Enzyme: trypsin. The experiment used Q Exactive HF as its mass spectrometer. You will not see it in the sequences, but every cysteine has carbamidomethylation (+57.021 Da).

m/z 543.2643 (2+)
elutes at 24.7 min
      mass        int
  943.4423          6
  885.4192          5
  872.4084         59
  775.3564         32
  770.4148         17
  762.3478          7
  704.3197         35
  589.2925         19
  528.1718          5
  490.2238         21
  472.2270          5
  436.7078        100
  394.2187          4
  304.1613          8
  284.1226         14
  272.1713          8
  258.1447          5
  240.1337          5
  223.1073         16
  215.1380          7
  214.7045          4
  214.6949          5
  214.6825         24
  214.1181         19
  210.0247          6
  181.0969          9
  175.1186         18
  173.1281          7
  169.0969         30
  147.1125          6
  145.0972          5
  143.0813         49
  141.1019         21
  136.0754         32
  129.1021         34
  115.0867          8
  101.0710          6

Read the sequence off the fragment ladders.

The precursor is at m/z 543.2643, its charge is 2+, and its neutral mass is 1084.514 Da.

y-ion series, C-terminus onward, starting at 19.018 (water plus a proton):
y1 175.1186: +156.1008 = R
y2 304.1613: +129.0427 = E
y? 490.2238: +186.0625 = a gap that fits W, or A + D, or E + G (order open)
y? 589.2925: +99.0687 = V
y? 704.3197: +115.0272 = D
y? 775.3564: +71.0367 = A
y? 872.4084: +97.0520 = P
y? 943.4423: +71.0339 = A
Step from the last y ion to MH+: 142.08 = a gap consistent with A + A

For the b series, read from the N-terminus and start from a proton (1.007):
b2 143.0813: +142.0740 = a gap consistent with A + A
b3 214.1181: +71.0368 = A

So far the sequence reads [142.0740]APADV[186.0625]ER, with masses in place of the unread parts.

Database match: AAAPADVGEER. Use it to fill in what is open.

Gap 142.0740 -> AA (142.074)
Gap 186.0625 -> GE (186.064)
Its calculated mass is 1084.515 Da, and the precursor gives 1084.514.

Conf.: 99%
Matched peaks: 115.0867 is a(2), 141.1019 is int(AP-CO), 143.0813 is b(2), 169.0969 is int(AP), 175.1186 is y(1), 214.1181 is b(3), 240.1337 is int(AAP), 284.1226 is int(PAD), 304.1613 is y(2), 436.7078 is y(8)++, 472.2270 is y(9)++, 490.2238 is y(4), 589.2925 is y(5), 704.3197 is y(6), 775.3564 is y(7), 872.4084 is y(8), 943.4423 is y(9)